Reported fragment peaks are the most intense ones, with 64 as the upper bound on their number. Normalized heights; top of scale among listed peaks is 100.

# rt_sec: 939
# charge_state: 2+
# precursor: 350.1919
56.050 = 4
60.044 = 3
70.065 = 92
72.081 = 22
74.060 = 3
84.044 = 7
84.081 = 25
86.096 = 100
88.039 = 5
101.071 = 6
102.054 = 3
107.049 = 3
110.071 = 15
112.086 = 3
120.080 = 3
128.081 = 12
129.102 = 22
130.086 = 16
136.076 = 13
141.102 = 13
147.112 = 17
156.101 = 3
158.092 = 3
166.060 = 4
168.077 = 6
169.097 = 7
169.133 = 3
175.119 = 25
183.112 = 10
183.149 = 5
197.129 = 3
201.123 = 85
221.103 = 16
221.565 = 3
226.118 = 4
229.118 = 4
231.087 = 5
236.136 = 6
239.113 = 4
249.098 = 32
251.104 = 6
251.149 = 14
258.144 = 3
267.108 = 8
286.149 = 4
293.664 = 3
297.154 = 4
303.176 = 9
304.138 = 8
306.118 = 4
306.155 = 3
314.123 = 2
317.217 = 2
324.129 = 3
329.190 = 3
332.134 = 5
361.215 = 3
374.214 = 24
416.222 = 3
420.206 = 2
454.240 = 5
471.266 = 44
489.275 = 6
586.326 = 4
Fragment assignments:
Imm-P	70.065
Imm-V	72.081
Imm-E-18	84.044
a1	102.054
Imm-R-17	112.086
internal-PA-28	141.102
y1-17	158.092
internal-PA	169.097
internal-VP-28	169.133
y1	175.119
internal-VP	197.129
a2	201.123
b2	229.118
y5^2	236.136
y3-17	286.149
internal-PAAG	297.154
y3	303.176
y4	374.214
y5-17	454.240
y5	471.266
Candidate sequences: {"EVPAAGR": "80%"}
Precursor neutral mass: 698.369 Da

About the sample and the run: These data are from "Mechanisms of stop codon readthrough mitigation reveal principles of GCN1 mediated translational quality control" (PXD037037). The study covers Caenorhabditis elegans and Homo sapiens. Protease: trypsin. Peptides were fragmented with HCD and the spectra were recorded on Q Exactive HF.